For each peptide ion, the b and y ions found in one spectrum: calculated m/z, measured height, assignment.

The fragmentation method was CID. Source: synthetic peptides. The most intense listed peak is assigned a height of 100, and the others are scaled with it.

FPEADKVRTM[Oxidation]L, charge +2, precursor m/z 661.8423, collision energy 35
245.128 8 "b2"
279.137 2 "y2"
374.171 15 "b3"
380.185 4 "y3"
382.228 1 "y6++"
394.203 1 "b7++"
439.742 1 "y7++"
445.208 7 "b4"
472.253 8 "b8++"
475.260 6 "y8++"
522.777 7 "b9++"
536.286 24 "y4"
539.782 22 "y9++"
560.235 31 "b5"
588.308 100 "y10++"
596.295 29 "b10++"
635.354 31 "y5"
688.330 10 "b6"
763.449 35 "y6"
787.398 9 "b7"
878.476 19 "y7"
943.500 9 "b8"
949.514 25 "y8"
1044.547 2 "b9"
1078.556 17 "y9"
1175.609 1 "y10"

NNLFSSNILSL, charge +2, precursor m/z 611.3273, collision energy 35
219.134 30 "y2"
229.093 21 "b2"
332.218 26 "y3"
342.177 23 "b3"
445.302 17 "y4"
489.246 48 "b4"
559.345 37 "y5"
576.278 100 "b5"
646.377 40 "y6"
663.310 7 "b6"
733.409 92 "y7"
777.353 18 "b7"
880.477 17 "y8"
890.437 52 "b8"
993.562 8 "y9"
1003.521 86 "b9"
1090.553 21 "b10"

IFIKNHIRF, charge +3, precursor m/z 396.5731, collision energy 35
166.086 1 "y1"
218.139 1 "y3++"
261.160 10 "b2"
286.669 1 "y4++"
308.694 1 "b5++"
322.187 2 "y2"
343.690 2 "y5++"
374.244 1 "b3"
377.224 2 "b6++"
407.738 7 "y6++"
433.766 1 "b7++"
435.271 3 "y3"
464.280 100 "y7++"
502.339 1 "b4"
511.817 1 "b8++"
537.814 81 "y8++"
572.330 1 "y4"
616.382 1 "b5"
686.373 4 "y5"
753.441 1 "b6"
814.468 1 "y6"
866.525 1 "b7"
927.552 1 "y7"

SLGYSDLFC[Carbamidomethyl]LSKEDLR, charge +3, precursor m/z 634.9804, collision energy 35
201.123 5 "b2"
202.119 1 "y3++"
258.145 2 "b3"
288.203 6 "y2"
330.687 1 "y5++"
374.203 1 "y6++"
403.230 1 "y3"
421.208 2 "b4"
430.745 1 "y7++"
508.240 1 "b5"
510.761 1 "y8++"
532.273 1 "y4"
584.295 1 "y9++"
623.267 5 "b6"
640.837 1 "y10++"
660.367 1 "y5"
686.334 1 "b12++"
698.350 2 "y11++"
736.351 1 "b7"
741.867 29 "y12++"
747.400 1 "y6"
750.856 1 "b13++"
808.369 9 "b14++"
823.398 12 "y13++"
851.909 100 "y14++"
860.484 1 "y7"
883.420 1 "b8"
908.451 1 "y15++"
1020.514 1 "y8"
1043.450 1 "b9"
1156.534 1 "b10"
1167.583 1 "y9"
1243.566 1 "b11"
1371.661 1 "b12"
1395.694 1 "y11"

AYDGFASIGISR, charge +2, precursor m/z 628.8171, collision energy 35
235.108 11 "b2"
262.151 27 "y2"
350.135 13 "b3"
352.208 1 "y7++"
375.235 20 "y3"
407.156 6 "b4"
432.257 81 "y4"
454.253 1 "y9++"
511.767 13 "y10++"
545.341 31 "y5"
554.225 39 "b5"
593.299 10 "y11++"
632.373 2 "y6"
703.410 100 "y7"
712.294 15 "b7"
825.378 20 "b8"
850.478 17 "y8"
882.399 10 "b9"
907.500 34 "y9"
995.483 19 "b10"
1022.527 47 "y10"
1082.515 5 "b11"
1185.590 1 "y11"

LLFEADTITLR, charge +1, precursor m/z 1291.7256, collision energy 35
374.244 4 "b3"
389.251 3 "y3"
502.335 8 "y4"
503.286 6 "b4"
574.324 1 "b5"
603.382 100 "y5"
689.350 1 "b6"
718.409 4 "y6"
789.446 25 "y7"
790.398 45 "b7"
903.482 3 "b8"
918.489 2 "y8"
1004.530 2 "b9"
1065.557 1 "y9"
1178.642 1 "y10"

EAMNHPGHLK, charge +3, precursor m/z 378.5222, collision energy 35
147.113 3 "y1"
199.132 4 "y3++"
201.087 4 "b2"
227.642 5 "y4++"
260.197 4 "y2"
276.169 47 "y5++"
292.118 7 "b5++"
332.127 6 "b3"
344.698 41 "y6++"
369.155 68 "b7++"
397.256 35 "y3"
401.720 100 "y7++"
437.685 4 "b8++"
446.170 2 "b4"
454.277 6 "y4"
494.227 8 "b9++"
502.758 41 "y9++"
551.330 10 "y5"
583.229 3 "b5"
874.362 1 "b8"

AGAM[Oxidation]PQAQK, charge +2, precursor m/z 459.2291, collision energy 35
129.066 1 "b2"
147.113 7 "y1"
200.103 13 "b3"
275.171 14 "y2"
286.164 4 "y5++"
346.208 17 "y3"
347.138 64 "b4"
359.681 23 "y6++"
395.200 40 "y7++"
423.711 20 "y8++"
571.320 100 "y5"
572.250 35 "b6"
643.287 4 "b7"
718.355 8 "y6"
771.345 13 "b8"

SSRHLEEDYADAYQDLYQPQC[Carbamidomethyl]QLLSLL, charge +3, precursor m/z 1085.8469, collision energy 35
331.172 1 "b3"
332.218 2 "y3"
355.683 1 "b6++"
420.204 1 "b7++"
445.302 3 "y4"
468.231 2 "b4"
477.717 9 "b8++"
558.386 2 "y5"
559.249 8 "b9++"
581.315 5 "b5"
594.768 7 "b10++"
652.281 35 "b11++"
686.445 3 "y6"
687.800 47 "b12++"
710.358 7 "b6"
769.331 44 "b13++"
839.401 7 "b7"
846.475 5 "y7"
890.874 68 "b15++"
954.428 24 "b8"
974.534 5 "y8"
1071.587 100 "y9"
1117.491 9 "b9"
1141.503 3 "b19++"
1188.528 10 "b10"
1199.645 55 "y10"
1303.555 16 "b11"
1362.709 21 "y11"
1374.592 9 "b12"
1463.184 78 "y24++"
1475.793 10 "y12"
1537.655 4 "b13"
1584.751 1 "y26++"
1590.820 6 "y13"
1665.714 1 "b14"
1718.878 7 "y14"
1780.741 1 "b15"
1881.942 5 "y15"
1893.825 1 "b16"